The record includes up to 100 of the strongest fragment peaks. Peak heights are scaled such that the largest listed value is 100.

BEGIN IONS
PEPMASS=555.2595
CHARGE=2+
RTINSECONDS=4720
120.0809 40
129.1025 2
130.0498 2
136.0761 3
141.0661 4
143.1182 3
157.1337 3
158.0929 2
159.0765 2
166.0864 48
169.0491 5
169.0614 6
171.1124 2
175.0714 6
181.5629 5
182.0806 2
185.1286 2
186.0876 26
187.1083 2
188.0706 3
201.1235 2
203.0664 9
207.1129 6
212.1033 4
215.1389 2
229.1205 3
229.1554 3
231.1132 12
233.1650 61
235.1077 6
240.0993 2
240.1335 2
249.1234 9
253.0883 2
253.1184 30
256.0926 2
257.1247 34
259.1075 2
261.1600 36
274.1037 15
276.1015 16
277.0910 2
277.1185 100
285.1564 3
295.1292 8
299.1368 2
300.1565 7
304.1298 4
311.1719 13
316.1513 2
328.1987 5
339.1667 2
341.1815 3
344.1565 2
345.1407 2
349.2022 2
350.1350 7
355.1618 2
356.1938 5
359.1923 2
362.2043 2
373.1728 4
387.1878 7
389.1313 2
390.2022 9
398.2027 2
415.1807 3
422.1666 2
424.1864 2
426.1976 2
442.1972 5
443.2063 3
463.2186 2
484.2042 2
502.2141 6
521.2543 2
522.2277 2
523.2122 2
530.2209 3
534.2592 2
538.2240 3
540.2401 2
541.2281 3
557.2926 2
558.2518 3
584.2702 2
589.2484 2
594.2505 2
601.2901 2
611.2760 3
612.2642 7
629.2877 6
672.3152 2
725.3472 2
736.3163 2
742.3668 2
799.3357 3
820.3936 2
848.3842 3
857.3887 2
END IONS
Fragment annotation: y_1 +F (166.0864) | y_2 +S (253.1184) | b_2 +AN (186.0876) | b_3 +A (257.1247) | b_4 +V (356.1938) | b_6 +SD (558.2518) | b_7 +A (629.2877) | b_8 +L (742.3668) | y_2-H2O (235.1077) | y_3-H2O (350.1350) | y_4-H2O (463.2186) | y_5-H2O (534.2592) | y_7-H2O (736.3163) | b_2-NH3 (169.0614) | b_3-NH3 (240.0993) | b_4-NH3 (339.1667) | b_5-NH3 (426.1976) | b_6-H2O (540.2401) | b_6-NH3 (541.2281) | b_7-H2O (611.2760) | b_7-NH3 (612.2642) | b_8-NH3 (725.3472) | a_2 (158.0929) | a_4 (328.1987) | a_7 (601.2901) | internal SDA-H2O (256.0926) | internal SDA (274.1037) | internal NAV (285.1564) | internal DAL (300.1565) | internal LDS (316.1513) | internal AVSD (373.1728) | internal SDAL (387.1878) | internal DALD (415.1807) | imm. F (120.0809)
What it could be:
1. ANAVSDALDSF (confidence 0.99)
Modified residues: none; Monoisotopic mass: 1108.5037 Da; Precursor error: +0.7 ppm; Intensity explained: 41%; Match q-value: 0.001; Neutral mass: 1108.504 Da

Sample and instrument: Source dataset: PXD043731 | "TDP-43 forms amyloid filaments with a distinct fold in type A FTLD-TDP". Sample origin: Homo sapiens. Protease: chymotrypsin. Acquisition: HCD on Orbitrap Eclipse.